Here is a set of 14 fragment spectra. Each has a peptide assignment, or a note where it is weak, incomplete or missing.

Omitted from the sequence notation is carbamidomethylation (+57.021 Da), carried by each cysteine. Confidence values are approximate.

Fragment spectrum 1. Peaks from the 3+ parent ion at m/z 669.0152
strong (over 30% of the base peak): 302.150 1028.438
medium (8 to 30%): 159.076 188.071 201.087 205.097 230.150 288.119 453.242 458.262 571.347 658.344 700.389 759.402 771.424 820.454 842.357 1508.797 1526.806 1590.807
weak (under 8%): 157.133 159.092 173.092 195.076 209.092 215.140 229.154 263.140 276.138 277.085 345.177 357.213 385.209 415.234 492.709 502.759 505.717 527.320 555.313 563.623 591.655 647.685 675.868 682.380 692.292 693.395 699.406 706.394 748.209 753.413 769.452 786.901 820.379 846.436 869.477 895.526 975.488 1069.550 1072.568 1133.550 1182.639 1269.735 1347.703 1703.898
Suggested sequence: SAEM(ox)KEKLAEITKDLPW 99%
Precursor error: -0.0 ppm
Intensity explained: 54%
Backbone bonds with an ion: 11 of 16
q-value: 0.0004
Specificity: one end was not made by the enzyme
Explained peaks: 159.076 (b2+), 159.092 (imm. W), 173.092 (AE-CO internal), 201.087 (AE internal), 205.097 (y1+), 215.140 (IT internal), 230.150 (TK internal), 276.138 (M(ox)K internal), 277.085 (EM(ox) internal), 288.119 (b3+), 302.150 (y2+), 345.177 (TKD internal), 357.213 (KDL internal), 415.234 (y3+), 458.262 (ITKD internal), 502.759 (b9++), 647.685 (prec-CH4SO+++), 692.292 (b6+), 759.402 (y6+), 786.901 (b14-H2O++), 820.379 (b7+), 869.477 (b8-CH4SO+), 1069.550 (b10-CH4SO+), 1072.568 (y9+), 1133.550 (b10+), 1182.639 (b11-CH4SO+), 1526.806 (b14-CH4SO+), 1590.807 (b14+), 1703.898 (b15+)

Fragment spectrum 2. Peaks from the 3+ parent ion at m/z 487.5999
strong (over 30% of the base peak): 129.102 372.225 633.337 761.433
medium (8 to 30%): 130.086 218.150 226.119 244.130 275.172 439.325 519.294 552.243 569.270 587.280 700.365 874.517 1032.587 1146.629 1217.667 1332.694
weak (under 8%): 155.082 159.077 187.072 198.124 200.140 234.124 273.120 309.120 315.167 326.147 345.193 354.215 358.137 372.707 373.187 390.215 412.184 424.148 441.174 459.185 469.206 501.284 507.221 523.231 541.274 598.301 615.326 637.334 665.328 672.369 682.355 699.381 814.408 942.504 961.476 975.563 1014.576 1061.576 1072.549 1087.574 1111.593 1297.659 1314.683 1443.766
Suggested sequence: KDANGTIKNFPGAK 99%
Precursor error: -0.3 ppm
Intensity explained: 80%
Backbone bonds with an ion: 13 of 13
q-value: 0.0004
Specificity: one end was not made by the enzyme
Explained peaks: 129.102 (y1-H2O+), 130.086 (y1-NH3+), 155.082 (PG internal), 159.077 (GT internal), 187.072 (DA internal), 200.140 (y2-H2O+), 218.150 (y2+), 226.119 (b2-H2O+), 244.130 (b2+), 273.120 (NGT internal), 275.172 (y3+), 315.167 (b3+), 354.215 (y4-H2O+), 358.137 (DANG internal), 372.225 (y4+), 372.707 (y7-NH3++), 373.187 (FPGA internal), 390.215 (KNF internal), 412.184 (b4-NH3+), 469.206 (b5-NH3+), 519.294 (y5+), 569.270 (b6-H2O+), 587.280 (b6+), 633.337 (y6+), 672.369 (a7+), 682.355 (b7-H2O+), 700.365 (b7+), 761.433 (y7+), 874.517 (y8+), 942.504 (b9+), 975.563 (y9+), 1014.576 (y10-H2O+), 1032.587 (y10+), 1072.549 (b10-NH3+), 1146.629 (y11+), 1217.667 (y12+), 1297.659 (b13-NH3+), 1314.683 (b13+), 1332.694 (y13+)

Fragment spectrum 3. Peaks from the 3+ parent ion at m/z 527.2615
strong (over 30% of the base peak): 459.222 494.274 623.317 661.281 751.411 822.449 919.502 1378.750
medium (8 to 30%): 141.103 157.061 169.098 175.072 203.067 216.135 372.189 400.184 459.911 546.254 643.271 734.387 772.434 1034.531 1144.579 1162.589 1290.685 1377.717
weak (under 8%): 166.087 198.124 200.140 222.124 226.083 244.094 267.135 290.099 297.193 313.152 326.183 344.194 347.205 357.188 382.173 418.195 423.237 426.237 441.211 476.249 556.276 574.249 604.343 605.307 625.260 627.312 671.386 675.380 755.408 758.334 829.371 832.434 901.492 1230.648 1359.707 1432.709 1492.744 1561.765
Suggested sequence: SDSKQDPAKEARTF 99%
Precursor error: -0.7 ppm
Intensity explained: 78%
Backbone bonds with an ion: 13 of 13
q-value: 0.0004
Specificity: one end was not made by the enzyme
Explained peaks: 141.103 (PA-CO internal), 166.087 (y1+), 169.098 (PA internal), 175.072 (a2+), 198.124 (SK-H2O internal), 200.140 (AK internal), 203.067 (b2+), 216.135 (SK internal), 244.094 (QD internal), 267.135 (y2+), 290.099 (b3+), 297.193 (PAK internal), 326.183 (SKQ-H2O internal), 344.194 (SKQ internal), 357.188 (EAR internal), 372.189 (KQD internal), 400.184 (b4-H2O+), 418.195 (b4+), 423.237 (y3+), 426.237 (PAKE internal), 459.222 (DSKQ internal), 459.911 (y12+++), 494.274 (y4+), 546.254 (b5+), 605.307 (y5-H2O+), 623.317 (y5+), 643.271 (b6-H2O+), 661.281 (b6+), 734.387 (y6-NH3+), 751.411 (y6+), 758.334 (b7+), 822.449 (y7+), 829.371 (b8+), 901.492 (y8-H2O+), 919.502 (y8+), 1034.531 (y9+), 1144.579 (y10-H2O+), 1162.589 (y10+), 1290.685 (y11+), 1359.707 (y12-H2O+), 1377.717 (y12+), 1492.744 (y13+)

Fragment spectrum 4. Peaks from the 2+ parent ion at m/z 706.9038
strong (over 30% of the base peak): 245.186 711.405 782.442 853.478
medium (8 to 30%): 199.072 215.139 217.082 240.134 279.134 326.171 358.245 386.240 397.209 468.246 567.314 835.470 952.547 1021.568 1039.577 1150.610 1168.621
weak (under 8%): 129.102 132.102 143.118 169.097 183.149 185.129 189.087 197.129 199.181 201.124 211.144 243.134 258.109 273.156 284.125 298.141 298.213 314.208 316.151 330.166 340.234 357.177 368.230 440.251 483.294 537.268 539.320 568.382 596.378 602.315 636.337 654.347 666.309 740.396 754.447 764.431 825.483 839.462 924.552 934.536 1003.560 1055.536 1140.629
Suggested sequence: KGSIPIDAAVSELL 99%
Precursor error: +0.6 ppm
Intensity explained: 87%
Backbone bonds with an ion: 11 of 13
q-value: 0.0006
Specificity: one end was not made by the enzyme
Explained peaks: 132.102 (y1+), 169.097 (b2-NH3+), 183.149 (IP-CO internal), 189.087 (SE-CO internal), 199.072 (SE-H2O internal), 201.124 (SI internal), 211.144 (IP internal), 215.139 (EL-CO internal), 217.082 (SE internal), 243.134 (EL internal), 245.186 (y2+), 258.109 (DAA internal), 273.156 (b3+), 298.141 (VSE-H2O internal), 316.151 (VSE internal), 326.171 (PID internal), 330.166 (SEL internal), 357.177 (DAAV internal), 358.245 (a4+), 368.230 (b4-H2O+), 386.240 (b4+), 397.209 (PIDA internal), 468.246 (PIDAA internal), 483.294 (b5+), 567.314 (PIDAAV internal), 568.382 (a6+), 596.378 (b6+), 711.405 (b7+), 754.447 (a8+), 764.431 (b8-H2O+), 782.442 (b8+), 825.483 (a9+), 835.470 (b9-H2O+), 853.478 (b9+), 924.552 (a10+), 934.536 (b10-H2O+), 952.547 (b10+), 1021.568 (b11-H2O+), 1039.577 (b11+), 1140.629 (a12+), 1150.610 (b12-H2O+), 1168.621 (b12+)

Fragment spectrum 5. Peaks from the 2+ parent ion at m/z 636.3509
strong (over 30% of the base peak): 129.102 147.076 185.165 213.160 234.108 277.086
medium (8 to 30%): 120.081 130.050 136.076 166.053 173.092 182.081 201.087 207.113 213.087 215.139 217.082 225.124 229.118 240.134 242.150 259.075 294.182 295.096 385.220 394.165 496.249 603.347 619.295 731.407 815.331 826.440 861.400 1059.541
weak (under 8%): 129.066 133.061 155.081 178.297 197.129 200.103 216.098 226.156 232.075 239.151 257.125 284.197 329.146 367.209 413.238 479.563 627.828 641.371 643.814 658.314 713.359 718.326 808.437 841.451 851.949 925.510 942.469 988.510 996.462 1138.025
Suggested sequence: VLAEQGAKQISQ 99%
Precursor error: -0.7 ppm
Intensity explained: 37%
Backbone bonds with an ion: 8 of 11
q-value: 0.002
Specificity: one end was not made by the enzyme
Explained peaks: 129.066 (y1-H2O+), 130.050 (y1-NH3+), 147.076 (y1+), 185.165 (a2+), 213.160 (b2+), 216.098 (y2-H2O+), 217.082 (y2-NH3+), 234.108 (y2+), 257.125 (QGA internal), 284.197 (b3+), 329.146 (AEQ internal), 385.220 (QGAK internal), 413.238 (b4+), 603.347 (y5+), 731.407 (y7+), 841.451 (y8-H2O+), 925.510 (b9+), 988.510 (y9+), 1059.541 (y10+)

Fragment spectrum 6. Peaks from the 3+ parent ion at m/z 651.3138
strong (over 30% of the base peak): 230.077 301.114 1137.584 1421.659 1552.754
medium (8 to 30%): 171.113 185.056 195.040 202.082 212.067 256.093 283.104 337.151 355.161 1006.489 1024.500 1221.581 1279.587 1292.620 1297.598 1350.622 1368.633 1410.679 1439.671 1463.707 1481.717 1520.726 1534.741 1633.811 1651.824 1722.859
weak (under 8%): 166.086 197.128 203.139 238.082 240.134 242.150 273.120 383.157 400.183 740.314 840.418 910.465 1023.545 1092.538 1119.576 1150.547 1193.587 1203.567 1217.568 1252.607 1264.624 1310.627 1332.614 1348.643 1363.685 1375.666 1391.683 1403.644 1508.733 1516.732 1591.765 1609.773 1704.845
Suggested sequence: DNAVAAGTDGKVILQEAEL, carrying a calcium ion in place of two protons (+37.947 Da) at an undetermined site 40%
Explained peaks: 171.113 (AV internal), 202.082 (a2+), 212.067 (b2-H2O+), 230.077 (b2+), 242.150 (LQ internal), 273.120 (a3+), 283.104 (b3-H2O+), 301.114 (b3+), 383.157 (b4-NH3+), 400.183 (b4+), 740.314 (y6+), 1119.576 (y10-H2O+), 1137.584 (y10+), 1252.607 (y11+), 1410.679 (y13+), 1463.707 (y14-H2O+), 1481.717 (y14+), 1534.741 (y15-H2O+), 1552.754 (y15+), 1633.811 (y16-H2O+), 1651.824 (y16+), 1704.845 (y17-H2O+), 1722.859 (y17+)

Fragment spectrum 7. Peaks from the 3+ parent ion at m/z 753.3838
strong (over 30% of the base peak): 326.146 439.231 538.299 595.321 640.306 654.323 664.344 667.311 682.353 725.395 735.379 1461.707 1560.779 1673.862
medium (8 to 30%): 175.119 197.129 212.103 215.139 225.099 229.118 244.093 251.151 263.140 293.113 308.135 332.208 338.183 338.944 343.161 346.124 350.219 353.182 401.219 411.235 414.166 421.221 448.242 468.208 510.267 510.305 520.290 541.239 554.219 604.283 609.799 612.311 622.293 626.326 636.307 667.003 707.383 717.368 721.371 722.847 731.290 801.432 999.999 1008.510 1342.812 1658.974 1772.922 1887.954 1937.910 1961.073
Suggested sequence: ELQDVIVKDSNTDVGARNER 99%
Precursor error: -0.1 ppm
Intensity explained: 27%
Backbone bonds with an ion: 10 of 19
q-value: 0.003
Specificity: one end was not made by the enzyme
Explained peaks: 175.119 (y1+), 215.139 (a2+), 343.161 (QDV internal), 353.182 (b3-H2O+), 401.219 (y7++), 468.208 (b4-H2O+), 609.799 (y11++), 612.311 (b11-H2O++), 667.311 (y12++), 722.847 (y13-NH3++), 801.432 (y7+), 999.999 (y18-NH3++), 1008.510 (y18++), 1461.707 (y13+), 1560.779 (y14+), 1673.862 (y15+), 1772.922 (y16+), 1887.954 (y17+)

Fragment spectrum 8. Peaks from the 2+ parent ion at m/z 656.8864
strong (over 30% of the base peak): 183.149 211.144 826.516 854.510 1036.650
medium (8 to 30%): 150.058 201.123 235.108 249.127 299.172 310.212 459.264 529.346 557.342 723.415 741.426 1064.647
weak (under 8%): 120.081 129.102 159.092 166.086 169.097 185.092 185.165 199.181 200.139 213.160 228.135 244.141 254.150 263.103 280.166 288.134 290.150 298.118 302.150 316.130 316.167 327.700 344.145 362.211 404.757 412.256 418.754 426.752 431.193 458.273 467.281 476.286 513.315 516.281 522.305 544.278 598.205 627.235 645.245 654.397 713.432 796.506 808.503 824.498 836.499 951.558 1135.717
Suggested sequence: SRITVPSIPIVM 99%
Precursor error: -0.1 ppm
Intensity explained: 79%
Backbone bonds with an ion: 9 of 11
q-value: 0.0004
Specificity: one end was not made by the enzyme
Explained peaks: 150.058 (y1+), 183.149 (IP-CO internal), 185.092 (PS internal), 185.165 (IV-CO internal), 201.123 (TV internal), 211.144 (IP internal), 213.160 (IV internal), 244.141 (b2+), 249.127 (y2+), 310.212 (PIV internal), 327.700 (b6++), 362.211 (y3+), 418.754 (b8-H2O++), 458.273 (b4+), 459.264 (y4+), 467.281 (b9-H2O++), 476.286 (b9++), 529.346 (a5+), 557.342 (b5+), 654.397 (b6+), 713.432 (a7+), 723.415 (b7-H2O+), 741.426 (b7+), 826.516 (a8+), 836.499 (b8-H2O+), 854.510 (b8+), 951.558 (b9+), 1036.650 (a10+), 1064.647 (b10+)

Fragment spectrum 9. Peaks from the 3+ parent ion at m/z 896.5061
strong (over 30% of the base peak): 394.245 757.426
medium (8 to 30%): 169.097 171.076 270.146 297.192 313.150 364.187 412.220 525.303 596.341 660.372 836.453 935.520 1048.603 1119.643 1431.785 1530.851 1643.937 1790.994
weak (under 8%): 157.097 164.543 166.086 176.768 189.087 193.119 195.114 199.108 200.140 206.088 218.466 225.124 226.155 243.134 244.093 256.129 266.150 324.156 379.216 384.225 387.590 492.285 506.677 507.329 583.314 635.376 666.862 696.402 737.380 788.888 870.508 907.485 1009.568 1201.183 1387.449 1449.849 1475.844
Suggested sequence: STVPASGVIAPKTSPPEVVIPPAKPTF 90%
Precursor error: +0.7 ppm
Intensity explained: 57%
Backbone bonds with an ion: 8 of 26
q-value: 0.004
Specificity: one end was not made by the enzyme
Explained peaks: 166.086 (y1+), 171.076 (b2-H2O+), 189.087 (b2+), 256.129 (PAS internal), 266.150 (PPA internal), 270.146 (b3-H2O+), 297.192 (APK internal), 313.150 (PASG internal), 324.156 (PPE internal), 364.187 (y3+), 379.216 (y7++), 394.245 (PPAK internal), 412.220 (PASGV internal), 492.285 (y4+), 525.303 (PASGVI internal), 596.341 (b13-H2O++), 635.376 (PPEVVI internal), 660.372 (y6+), 696.402 (y13++), 757.426 (y7+), 870.508 (y8+)

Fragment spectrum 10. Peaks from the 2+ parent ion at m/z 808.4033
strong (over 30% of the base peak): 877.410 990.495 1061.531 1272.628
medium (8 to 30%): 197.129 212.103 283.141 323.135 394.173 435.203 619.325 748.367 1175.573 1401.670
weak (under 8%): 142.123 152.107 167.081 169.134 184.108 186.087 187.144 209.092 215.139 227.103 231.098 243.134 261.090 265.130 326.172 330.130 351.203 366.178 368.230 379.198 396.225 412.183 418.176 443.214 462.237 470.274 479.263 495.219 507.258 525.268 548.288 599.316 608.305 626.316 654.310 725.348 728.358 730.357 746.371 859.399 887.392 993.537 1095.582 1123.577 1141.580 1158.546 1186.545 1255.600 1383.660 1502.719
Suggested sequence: LTEPNAIEEAIREM 99%
Precursor error: -0.2 ppm
Intensity explained: 86%
Backbone bonds with an ion: 11 of 13
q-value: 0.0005
Specificity: one end was not made by the enzyme
Explained peaks: 184.108 (PN-CO internal), 186.087 (NA internal), 187.144 (a2+), 197.129 (b2-H2O+), 209.092 (EP-H2O internal), 212.103 (PN internal), 215.139 (b2+), 227.103 (EP internal), 231.098 (TE internal), 243.134 (IE internal), 261.090 (y2-H2O+), 283.141 (PNA internal), 326.172 (b3-H2O+), 330.130 (EEA internal), 396.225 (PNAI internal), 412.183 (EPNA internal), 418.176 (y3-NH3+), 435.203 (y3+), 443.214 (AIEE internal), 470.274 (EAIR internal), 525.268 (PNAIE internal), 548.288 (y4+), 608.305 (b6-H2O+), 619.325 (y5+), 626.316 (b6+), 654.310 (PNAIEE internal), 730.357 (y6-H2O+), 748.367 (y6+), 859.399 (y7-H2O+), 877.410 (y7+), 990.495 (y8+), 1061.531 (y9+), 1158.546 (y10-NH3+), 1175.573 (y10+), 1255.600 (y11-NH3+), 1272.628 (y11+), 1383.660 (y12-H2O+), 1401.670 (y12+), 1502.719 (y13+)

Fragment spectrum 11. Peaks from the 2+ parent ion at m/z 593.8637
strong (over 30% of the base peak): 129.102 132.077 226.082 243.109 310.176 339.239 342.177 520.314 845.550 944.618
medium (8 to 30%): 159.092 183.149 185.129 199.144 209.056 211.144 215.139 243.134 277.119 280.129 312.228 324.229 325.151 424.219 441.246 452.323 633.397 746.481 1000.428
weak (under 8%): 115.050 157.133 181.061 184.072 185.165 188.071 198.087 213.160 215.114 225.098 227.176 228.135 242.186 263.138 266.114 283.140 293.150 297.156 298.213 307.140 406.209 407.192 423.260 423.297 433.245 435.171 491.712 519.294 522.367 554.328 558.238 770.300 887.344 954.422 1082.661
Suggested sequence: NQVVILPIKY 99%
Precursor error: +0.6 ppm
Intensity explained: 68%
Backbone bonds with an ion: 7 of 9
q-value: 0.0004
Specificity: one end was not made by the enzyme
Explained peaks: 183.149 (LP-CO internal), 185.165 (VI-CO internal), 199.144 (VV internal), 211.144 (LP internal), 213.160 (VI internal), 215.114 (a2+), 225.098 (b2-H2O+), 226.082 (b2-NH3+), 227.176 (IL internal), 228.135 (QV internal), 242.186 (IK internal), 243.109 (b2+), 293.150 (y2-NH3+), 310.176 (y2+), 312.228 (VVI internal), 324.229 (ILP internal), 325.151 (b3-NH3+), 339.239 (PIK internal), 342.177 (b3+), 423.260 (y3+), 423.297 (VILP internal), 424.219 (b4-NH3+), 441.246 (b4+), 452.323 (LPIK internal), 520.314 (y4+), 554.328 (b5+), 633.397 (y5+), 746.481 (y6+), 845.550 (y7+), 944.618 (y8+)

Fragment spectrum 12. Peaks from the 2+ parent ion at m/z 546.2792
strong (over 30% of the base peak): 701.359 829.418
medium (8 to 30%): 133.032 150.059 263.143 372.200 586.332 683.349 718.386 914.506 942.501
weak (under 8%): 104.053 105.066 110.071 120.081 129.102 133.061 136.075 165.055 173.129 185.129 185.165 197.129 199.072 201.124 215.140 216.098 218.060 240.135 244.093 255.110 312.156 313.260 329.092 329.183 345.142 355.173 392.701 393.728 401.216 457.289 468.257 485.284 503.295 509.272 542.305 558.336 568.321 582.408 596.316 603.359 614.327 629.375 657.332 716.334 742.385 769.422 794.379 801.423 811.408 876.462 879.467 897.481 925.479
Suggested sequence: SQRITDQLM 99%
Precursor error: -0.2 ppm
Intensity explained: 74%
Backbone bonds with an ion: 7 of 8
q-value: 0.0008
Specificity: one end was not made by the enzyme
Explained peaks: 104.053 (imm. M), 150.059 (y1+), 197.129 (IT-H2O internal), 199.072 (b2-NH3+), 215.140 (IT internal), 216.098 (b2+), 244.093 (DQ internal), 263.143 (y2+), 345.142 (TDQ internal), 355.173 (b3-NH3+), 372.200 (b3+), 457.289 (a4+), 468.257 (b4-NH3+), 485.284 (b4+), 558.336 (a5+), 568.321 (b5-H2O+), 586.332 (b5+), 683.349 (b6-H2O+), 701.359 (b6+), 801.423 (a7+), 811.408 (b7-H2O+), 829.418 (b7+), 876.462 (y7+), 914.506 (a8+), 925.479 (b8-NH3+), 942.501 (b8+)

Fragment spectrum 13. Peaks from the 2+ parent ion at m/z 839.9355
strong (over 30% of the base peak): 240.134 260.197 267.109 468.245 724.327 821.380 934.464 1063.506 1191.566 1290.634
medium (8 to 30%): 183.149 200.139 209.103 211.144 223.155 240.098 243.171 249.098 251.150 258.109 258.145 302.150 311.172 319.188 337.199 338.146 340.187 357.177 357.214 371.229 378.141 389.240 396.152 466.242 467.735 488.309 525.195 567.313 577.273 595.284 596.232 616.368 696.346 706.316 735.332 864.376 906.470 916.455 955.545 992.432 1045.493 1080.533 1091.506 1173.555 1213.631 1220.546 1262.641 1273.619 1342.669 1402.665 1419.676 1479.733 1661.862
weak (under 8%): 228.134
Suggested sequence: KAHEEEPIEQVEKL 99%
Precursor error: -0.5 ppm
Intensity explained: 86%
Backbone bonds with an ion: 11 of 13
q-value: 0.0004
Specificity: one end was not made by the enzyme
Explained peaks: 183.149 (PI-CO internal), 200.139 (b2+), 209.103 (AH internal), 211.144 (PI internal), 228.134 (QV internal), 240.098 (EQ-H2O internal), 240.134 (EK-H2O internal), 243.171 (y2-NH3+), 249.098 (HE-H2O internal), 258.109 (EQ internal), 258.145 (EK internal), 260.197 (y2+), 267.109 (HE internal), 319.188 (b3-H2O+), 337.199 (b3+), 338.146 (AHE internal), 340.187 (EPI internal), 357.177 (EQV internal), 357.214 (VEK internal), 371.229 (y3-H2O+), 378.141 (HEE-H2O internal), 389.240 (y3+), 396.152 (HEE internal), 466.242 (b4+), 467.735 (b8++), 468.245 (PIEQ internal), 488.309 (y4+), 525.195 (HEEE internal), 567.313 (PIEQV internal), 577.273 (b5-H2O+), 595.284 (b5+), 616.368 (y5+), 706.316 (b6-H2O+), 724.327 (b6+), 821.380 (b7+), 906.470 (a8+), 916.455 (b8-H2O+), 934.464 (b8+), 955.545 (y8+), 1045.493 (b9-H2O+), 1063.506 (b9+), 1173.555 (b10-H2O+), 1191.566 (b10+), 1213.631 (y10+), 1262.641 (a11+), 1290.634 (b11+), 1342.669 (y11+), 1419.676 (b12+), 1479.733 (y12+)

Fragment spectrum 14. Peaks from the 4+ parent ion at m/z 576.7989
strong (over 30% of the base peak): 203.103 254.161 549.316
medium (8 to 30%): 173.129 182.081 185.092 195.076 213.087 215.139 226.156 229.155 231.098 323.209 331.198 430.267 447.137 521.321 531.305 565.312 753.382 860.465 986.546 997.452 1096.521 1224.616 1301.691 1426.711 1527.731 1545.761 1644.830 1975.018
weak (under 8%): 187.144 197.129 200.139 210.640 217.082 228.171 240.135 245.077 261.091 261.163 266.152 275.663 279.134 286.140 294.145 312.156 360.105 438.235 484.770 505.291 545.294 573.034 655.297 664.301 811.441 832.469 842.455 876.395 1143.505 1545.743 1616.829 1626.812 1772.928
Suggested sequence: ETVPRPPTPPKDISDEDVKPS 90%
Precursor error: +0.9 ppm
Intensity explained: 42%
Backbone bonds with an ion: 8 of 20
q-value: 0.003
Specificity: one end was not made by the enzyme
Explained peaks: 185.092 (y2-H2O+), 203.103 (y2+), 213.087 (b2-H2O+), 231.098 (b2+), 312.156 (b3-H2O+), 323.209 (PPK internal), 331.198 (y3+), 360.105 (DED internal), 430.267 (y4+), 438.235 (PPKD internal), 447.137 (SDED internal), 545.294 (y5+), 549.316 (PRPPT internal), 565.312 (b5-H2O+), 860.465 (b8-H2O+), 876.395 (y8+), 1426.711 (y13+), 1975.018 (y18+)

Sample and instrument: The biological source of the sample is Caenorhabditis elegans. For digestion, chymotrypsin was used.